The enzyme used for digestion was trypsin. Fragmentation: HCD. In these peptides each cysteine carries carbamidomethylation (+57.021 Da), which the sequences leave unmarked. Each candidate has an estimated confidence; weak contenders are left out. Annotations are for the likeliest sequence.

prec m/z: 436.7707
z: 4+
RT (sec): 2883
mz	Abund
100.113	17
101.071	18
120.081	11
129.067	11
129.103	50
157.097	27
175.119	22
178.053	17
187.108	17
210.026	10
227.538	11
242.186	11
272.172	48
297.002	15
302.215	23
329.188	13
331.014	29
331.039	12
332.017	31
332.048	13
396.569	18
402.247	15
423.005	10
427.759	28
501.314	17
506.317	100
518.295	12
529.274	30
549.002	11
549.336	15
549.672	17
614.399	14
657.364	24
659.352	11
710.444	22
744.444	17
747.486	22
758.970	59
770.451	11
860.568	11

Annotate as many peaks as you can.
y1 at 175.12, y2 at 272.17, y4 at 529.27, y5 at 657.36, y5 2+ at 329.19, y6 at 770.45, y12 2+ at 710.44, y13 2+ at 758.97, y13 3+ at 506.32, y15 3+ at 549.00, b2 at 157.10, a2 at 129.10, int. GA at 129.07, int. IK at 242.19, Imm-Q at 101.07, y15 3+ isotope at 549.34, y15 3+ 2nd isotope at 549.67

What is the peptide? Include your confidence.
- VGAPALRPLVIKQEPR [99%]

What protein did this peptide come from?
CCAAT/enhancer-binding protein alpha (CEBPA, P49715), residues 150 to 165.

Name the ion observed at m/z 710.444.
The signal at m/z 710.444 is annotated y12 2+: the last 12 residues (ALRPLVIKQEPR), charge 2+.

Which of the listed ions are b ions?
b2.